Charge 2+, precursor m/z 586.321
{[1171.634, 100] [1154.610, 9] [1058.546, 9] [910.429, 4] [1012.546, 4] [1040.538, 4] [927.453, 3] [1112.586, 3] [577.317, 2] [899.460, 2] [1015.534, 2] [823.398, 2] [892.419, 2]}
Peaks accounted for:
1015.534  y9
927.453  b8
1040.538  b9 +L
823.398  b7-NH3
910.429  b8-NH3
899.460  a8
1012.546  a9
577.317  parent-H2O²⁺
1171.634  parent
Match: RPRMNANSLL
Confidence: 0.90
Close rivals: none
PTMs: none
Formula: C48H86N18O14S
Explained intensity: 84%
Bonds covered: 3 of 9
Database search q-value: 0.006
Precursor neutral mass: 1170.627 Da
Order not shown by the fragments: P2-S8

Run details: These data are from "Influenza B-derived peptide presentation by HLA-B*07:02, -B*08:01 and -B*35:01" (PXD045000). Species: Homo sapiens. The sample: strain: C1R.B*07:02; material: B-lymphoblastoid cells; genotype: transfected with HLA-B*07:02; treatment: uninfected; extract: HLA class I peptides immunopurified with W6/32 antibody; fraction: pool 7. A protease was not used on the sample before the peptides were measured. Recorded on Q Exactive.